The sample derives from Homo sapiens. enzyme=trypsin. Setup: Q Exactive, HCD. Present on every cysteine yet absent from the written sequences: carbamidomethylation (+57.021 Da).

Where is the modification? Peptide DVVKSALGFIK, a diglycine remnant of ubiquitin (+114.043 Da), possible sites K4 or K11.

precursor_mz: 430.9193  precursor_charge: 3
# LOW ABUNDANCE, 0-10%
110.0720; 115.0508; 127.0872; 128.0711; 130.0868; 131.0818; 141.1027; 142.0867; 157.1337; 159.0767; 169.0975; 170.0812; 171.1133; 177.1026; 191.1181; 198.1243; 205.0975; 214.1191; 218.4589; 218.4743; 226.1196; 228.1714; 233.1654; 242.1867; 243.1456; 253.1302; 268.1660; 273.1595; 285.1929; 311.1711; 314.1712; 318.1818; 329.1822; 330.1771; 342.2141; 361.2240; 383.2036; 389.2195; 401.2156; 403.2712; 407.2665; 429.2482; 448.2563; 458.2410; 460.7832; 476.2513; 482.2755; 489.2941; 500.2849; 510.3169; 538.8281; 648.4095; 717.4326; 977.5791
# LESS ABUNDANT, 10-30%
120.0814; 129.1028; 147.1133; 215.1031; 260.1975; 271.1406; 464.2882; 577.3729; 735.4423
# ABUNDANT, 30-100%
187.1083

So it is K4: DVVK(+114.04)SALGFIK. y1 at 147.1133, y4 at 464.2882 and y7 at 735.4423: consistent with K4, not with K11.

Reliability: 99%
Annotated peaks:
120.0814: F immonium
129.1028: y1-H2O
130.0868: y1-NH3
131.0818: int. SA-CO
147.1133: y1
159.0767: int. SA
171.1133: int. LG
177.1026: int. GF-CO
187.1083: a2
205.0975: int. GF
215.1031: b2
242.1867: y2-H2O
260.1975: y2
314.1712: b3
318.1818: int. LGF
329.1822: int. SALG
330.1771: int. K(+114.04)S
342.2141: int. VK(+114.04)
383.2036: int. K(+114.04)SA-H2O
389.2195: int. ALGF
401.2156: int. K(+114.04)SA
407.2665: y3
429.2482: int. VK(+114.04)S
464.2882: y4
489.2941: y8^2+
500.2849: int. VK(+114.04)SA
538.8281: y9^2+
577.3729: y5
648.4095: y6
717.4326: y7-H2O
735.4423: y7
977.5791: y8